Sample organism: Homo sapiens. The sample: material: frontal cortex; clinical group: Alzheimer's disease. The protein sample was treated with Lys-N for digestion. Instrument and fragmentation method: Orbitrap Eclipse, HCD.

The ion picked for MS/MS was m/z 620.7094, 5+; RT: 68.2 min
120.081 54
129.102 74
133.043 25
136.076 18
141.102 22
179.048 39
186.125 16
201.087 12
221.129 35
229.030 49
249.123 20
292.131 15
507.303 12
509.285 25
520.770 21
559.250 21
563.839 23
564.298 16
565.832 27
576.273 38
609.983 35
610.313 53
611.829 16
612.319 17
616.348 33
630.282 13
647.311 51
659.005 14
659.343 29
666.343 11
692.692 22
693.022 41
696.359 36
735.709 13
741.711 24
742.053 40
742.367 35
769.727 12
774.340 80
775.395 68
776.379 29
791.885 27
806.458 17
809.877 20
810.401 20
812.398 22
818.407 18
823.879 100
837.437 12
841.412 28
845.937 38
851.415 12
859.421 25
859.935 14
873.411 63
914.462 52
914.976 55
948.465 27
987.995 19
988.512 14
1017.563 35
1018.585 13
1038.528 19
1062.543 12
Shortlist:
1) [Carbamidomethyl]-KEFNAETFTFHADIC[Carbamidomethyl]TLSEKERQIK 45%
2) K[Carbamidomethyl]EFNAETFTFHADIC[Carbamidomethyl]TLSEKERQIK 25%
3) KE[Carbamidomethyl]FNAETFTFHADIC[Carbamidomethyl]TLSEKERQIK 15%
4) anything else 15%
Protein's organism: Homo sapiens
Fragment assignments (top candidate): 120.081 immonium F, 129.102 y1-H2O, 133.043 immonium C(cam), 186.125 b1, 509.285 y8++, 559.250 b4-NH3, 564.298 y14+++, 565.832 y9++, 576.273 b4, 609.983 y15+++, 610.313 y15+++ 13C, 616.348 y10++, 630.282 b5-NH3, 647.311 b5, 659.005 y16+++, 659.343 y16+++ 13C, 692.692 y17+++, 693.022 y17+++ 13C, 696.359 y11++, 741.711 y18+++, 775.395 y19+++, 818.407 y20+++, 837.437 y14-NH3++, 845.937 y14++, 914.462 y15++, 987.995 y16++, 1017.563 y8, 1038.528 y17++